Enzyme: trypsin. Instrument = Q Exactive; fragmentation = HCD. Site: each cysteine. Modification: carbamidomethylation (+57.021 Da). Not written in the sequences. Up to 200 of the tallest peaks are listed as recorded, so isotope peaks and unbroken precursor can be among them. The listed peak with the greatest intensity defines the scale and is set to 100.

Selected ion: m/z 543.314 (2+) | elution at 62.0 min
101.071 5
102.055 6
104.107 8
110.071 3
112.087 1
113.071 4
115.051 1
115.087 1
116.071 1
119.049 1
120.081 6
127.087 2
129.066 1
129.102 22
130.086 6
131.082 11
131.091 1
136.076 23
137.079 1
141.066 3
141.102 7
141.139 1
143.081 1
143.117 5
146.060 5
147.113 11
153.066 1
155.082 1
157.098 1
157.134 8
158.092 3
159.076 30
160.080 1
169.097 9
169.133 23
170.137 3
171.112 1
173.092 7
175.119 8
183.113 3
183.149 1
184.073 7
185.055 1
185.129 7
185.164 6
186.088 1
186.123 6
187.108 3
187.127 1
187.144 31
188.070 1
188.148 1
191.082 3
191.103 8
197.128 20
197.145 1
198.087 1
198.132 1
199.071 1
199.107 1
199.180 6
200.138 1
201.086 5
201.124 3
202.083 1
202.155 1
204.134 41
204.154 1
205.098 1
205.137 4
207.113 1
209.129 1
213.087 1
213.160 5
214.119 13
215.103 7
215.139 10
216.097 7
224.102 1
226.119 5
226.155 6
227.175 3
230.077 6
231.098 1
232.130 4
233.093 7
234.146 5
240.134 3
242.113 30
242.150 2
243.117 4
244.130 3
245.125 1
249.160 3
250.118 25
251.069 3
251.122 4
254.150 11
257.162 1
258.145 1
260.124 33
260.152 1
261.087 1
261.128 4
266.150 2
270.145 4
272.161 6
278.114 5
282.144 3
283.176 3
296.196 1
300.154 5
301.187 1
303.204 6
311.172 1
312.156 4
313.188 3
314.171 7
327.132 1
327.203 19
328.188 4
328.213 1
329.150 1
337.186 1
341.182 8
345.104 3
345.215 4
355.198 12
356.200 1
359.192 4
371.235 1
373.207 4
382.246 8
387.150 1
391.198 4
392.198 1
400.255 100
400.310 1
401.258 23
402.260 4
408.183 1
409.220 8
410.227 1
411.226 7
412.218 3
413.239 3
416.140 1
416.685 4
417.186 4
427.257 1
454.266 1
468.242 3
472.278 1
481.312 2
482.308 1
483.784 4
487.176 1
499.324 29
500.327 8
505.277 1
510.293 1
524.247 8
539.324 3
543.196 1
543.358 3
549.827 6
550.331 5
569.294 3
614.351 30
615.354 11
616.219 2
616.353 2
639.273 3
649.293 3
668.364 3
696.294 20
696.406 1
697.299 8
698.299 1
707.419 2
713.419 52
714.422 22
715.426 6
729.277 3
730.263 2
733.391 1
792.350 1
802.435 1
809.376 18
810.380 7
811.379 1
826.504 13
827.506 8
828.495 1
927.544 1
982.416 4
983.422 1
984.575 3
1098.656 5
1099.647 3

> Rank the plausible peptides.
  TGTIVDVPVGK (prob. 99%)

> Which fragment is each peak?
| m/z | ion |
|---|---|
| 147.11 | y1 |
| 204.13 | y2 |
| 303.20 | y3 |
| 400.26 | y4 |
| 499.32 | y5 |
| 614.35 | y6 |
| 713.42 | y7 |
| 826.50 | y8 |
| 927.54 | y9 |
| 984.58 | y10 |
| 159.08 | b2 |
| 260.12 | b3 |
| 373.21 | b4 |
| 472.28 | b5 |
| 129.10 | y1-18 |
| 130.09 | y1-17 |
| 186.12 | y2-18 |
| 187.11 | y2-17 |
| 382.25 | y4-18 |
| 483.78 | y10-18(2+) |
| 141.07 | b2-18 |
| 242.11 | b3-18 |
| 355.20 | b4-18 |
| 454.27 | b5-18 |
| 569.29 | b6-18 |
| 668.36 | b7-18 |
| 131.08 | a2 |
| 232.13 | a3 |
| 345.22 | a4 |
| 157.10 | internal VG |
| 169.13 | internal VP-28 |
| 185.16 | internal IV-28 |
| 187.14 | internal TI-28 |
| 197.13 | internal VP |
| 213.16 | internal IV |
| 215.10 | internal VD |
| 215.14 | internal TI |
| 254.15 | internal PVG |
| 272.16 | internal GTI |
| 296.20 | internal VPV |
| 312.16 | internal DVP |
| 314.17 | internal VDV |
| 328.19 | internal IVD |
| 411.23 | internal VDVP |
| 427.26 | internal IVDV |
| 131.09 | y1-17 iso1 |
| 160.08 | b2 iso1 |
| 170.14 | internal VP-28 iso1 |
| 187.13 | y2-18 iso1 |
| 188.15 | internal TI-28 iso1 |
| 198.13 | internal VP iso1 |
| 205.14 | y2 iso1 |
| 243.12 | b3-18 iso1 |
| 261.13 | b3 iso1 |
| 356.20 | b4-18 iso1 |
| 401.26 | y4 iso1 |
| 402.26 | y4 iso2 |
| 500.33 | y5 iso1 |
| 615.35 | y6 iso1 |
| 616.35 | y6 iso2 |
| 714.42 | y7 iso1 |
| 715.43 | y7 iso2 |
| 827.51 | y8 iso1 |

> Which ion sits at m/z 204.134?
At m/z 204.134: y2, corresponding to the last 2 residues (GK), charge 1+.

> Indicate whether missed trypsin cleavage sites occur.
No site was missed.

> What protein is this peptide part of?
ATP synthase subunit alpha (atp1, A0A650ANL6), residues 91 to 101; it is shared, with other genes numbering 1.

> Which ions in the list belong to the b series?
b2, b3, b4 and b5.